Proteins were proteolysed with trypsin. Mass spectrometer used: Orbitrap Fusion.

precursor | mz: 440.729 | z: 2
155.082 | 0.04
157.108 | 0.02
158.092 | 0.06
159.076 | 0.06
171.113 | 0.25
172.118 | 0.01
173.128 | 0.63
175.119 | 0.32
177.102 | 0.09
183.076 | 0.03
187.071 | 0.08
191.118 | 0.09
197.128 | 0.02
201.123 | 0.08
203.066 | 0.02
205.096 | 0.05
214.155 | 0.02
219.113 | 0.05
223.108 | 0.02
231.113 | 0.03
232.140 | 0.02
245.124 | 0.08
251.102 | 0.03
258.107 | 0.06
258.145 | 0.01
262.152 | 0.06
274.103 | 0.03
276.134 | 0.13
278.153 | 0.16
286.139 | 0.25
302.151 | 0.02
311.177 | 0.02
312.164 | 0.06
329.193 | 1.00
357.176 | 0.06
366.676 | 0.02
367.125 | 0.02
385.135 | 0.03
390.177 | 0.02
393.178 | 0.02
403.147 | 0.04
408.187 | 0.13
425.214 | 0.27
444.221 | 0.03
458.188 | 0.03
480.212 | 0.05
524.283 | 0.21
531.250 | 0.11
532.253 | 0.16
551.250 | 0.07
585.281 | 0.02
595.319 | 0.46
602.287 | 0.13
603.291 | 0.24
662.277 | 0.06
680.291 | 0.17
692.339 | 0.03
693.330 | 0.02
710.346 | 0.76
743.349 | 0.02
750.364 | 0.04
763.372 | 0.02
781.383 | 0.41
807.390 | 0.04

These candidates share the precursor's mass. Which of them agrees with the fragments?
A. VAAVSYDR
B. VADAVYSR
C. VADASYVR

Candidate B: VADAVYSR.

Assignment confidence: 0.99
Annotated peaks: 157.108 -> y1-H2O | 158.092 -> y1-NH3 | 159.076 -> int(AD-CO) | 171.113 -> b2 | 172.118 -> b2 isotope | 175.119 -> y1 | 187.071 -> int(AD) | 223.108 -> int(YS-CO) | 245.124 -> y2-NH3 | 251.102 -> int(YS) | 258.107 -> int(ADA) | 258.145 -> a3 | 262.152 -> y2 | 286.139 -> b3 | 357.176 -> b4 | 408.187 -> y3-NH3 | 425.214 -> y3 | 524.283 -> y4 | 595.319 -> y5 | 692.339 -> y6-H2O | 710.346 -> y6 | 763.372 -> y7-H2O | 781.383 -> y7
Likely co-fragmented peptide: SIEASDMK (2+), giving 201.123 -> b2 | 278.153 -> y2 | 393.178 -> y3 | 480.212 -> y4 | 551.250 -> y5 | 680.291 -> y6